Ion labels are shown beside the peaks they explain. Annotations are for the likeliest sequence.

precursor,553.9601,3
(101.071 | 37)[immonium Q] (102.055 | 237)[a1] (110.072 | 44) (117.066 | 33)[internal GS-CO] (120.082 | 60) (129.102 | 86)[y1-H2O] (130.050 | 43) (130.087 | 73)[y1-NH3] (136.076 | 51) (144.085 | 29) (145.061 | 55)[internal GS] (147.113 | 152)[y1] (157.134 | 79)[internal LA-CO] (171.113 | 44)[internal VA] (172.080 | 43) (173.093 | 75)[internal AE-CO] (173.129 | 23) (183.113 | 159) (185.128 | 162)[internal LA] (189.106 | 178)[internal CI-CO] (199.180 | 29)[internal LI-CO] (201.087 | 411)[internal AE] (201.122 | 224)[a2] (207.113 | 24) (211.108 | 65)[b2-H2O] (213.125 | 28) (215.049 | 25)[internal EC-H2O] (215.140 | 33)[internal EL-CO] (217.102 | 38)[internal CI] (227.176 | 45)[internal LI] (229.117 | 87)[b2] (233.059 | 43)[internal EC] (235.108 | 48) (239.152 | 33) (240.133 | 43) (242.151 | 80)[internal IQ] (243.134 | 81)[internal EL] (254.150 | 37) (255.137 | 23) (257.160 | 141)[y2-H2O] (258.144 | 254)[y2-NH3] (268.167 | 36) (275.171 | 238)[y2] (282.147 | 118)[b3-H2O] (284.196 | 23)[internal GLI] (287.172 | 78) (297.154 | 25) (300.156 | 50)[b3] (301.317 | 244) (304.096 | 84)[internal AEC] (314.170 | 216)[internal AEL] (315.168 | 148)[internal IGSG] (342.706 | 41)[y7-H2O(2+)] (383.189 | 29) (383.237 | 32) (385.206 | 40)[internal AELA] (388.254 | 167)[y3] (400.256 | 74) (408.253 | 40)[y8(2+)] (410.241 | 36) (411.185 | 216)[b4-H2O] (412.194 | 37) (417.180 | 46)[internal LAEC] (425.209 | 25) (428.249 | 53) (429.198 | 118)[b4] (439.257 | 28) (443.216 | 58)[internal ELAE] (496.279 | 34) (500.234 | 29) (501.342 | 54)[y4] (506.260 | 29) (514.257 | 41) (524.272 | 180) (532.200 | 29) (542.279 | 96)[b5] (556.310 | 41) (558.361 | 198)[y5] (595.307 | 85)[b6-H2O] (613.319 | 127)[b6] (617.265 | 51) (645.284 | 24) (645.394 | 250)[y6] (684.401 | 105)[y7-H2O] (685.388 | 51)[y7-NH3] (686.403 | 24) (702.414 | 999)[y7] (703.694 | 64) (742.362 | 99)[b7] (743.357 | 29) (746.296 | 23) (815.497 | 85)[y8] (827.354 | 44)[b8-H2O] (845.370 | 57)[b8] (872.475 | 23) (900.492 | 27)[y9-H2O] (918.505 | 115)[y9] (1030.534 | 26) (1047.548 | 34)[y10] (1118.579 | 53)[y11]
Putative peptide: EVAELAECIGSGLIQK, 99%
Modifications: none | Molecular formula: C71H122N18O25S | Monoisotopic mass: 1658.8549 Da | Precursor mass error: +2.1 ppm | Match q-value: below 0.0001 | Protein's organism: Mus musculus | Order not fixed by the main ion series: E1-V2

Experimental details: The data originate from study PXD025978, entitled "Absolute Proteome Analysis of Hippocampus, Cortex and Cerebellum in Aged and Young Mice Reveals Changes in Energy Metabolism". The sample was sourced from Mus musculus. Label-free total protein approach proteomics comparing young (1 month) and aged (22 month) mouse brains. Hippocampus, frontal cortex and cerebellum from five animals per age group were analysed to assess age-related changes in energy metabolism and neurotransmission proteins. Sample conditions: strain: C57BL/10J; extract: SDS lysate, MED FASP LysC and trypsin digest. The peptides result from digestion with trypsin. Setup: Q Exactive HF, HCD.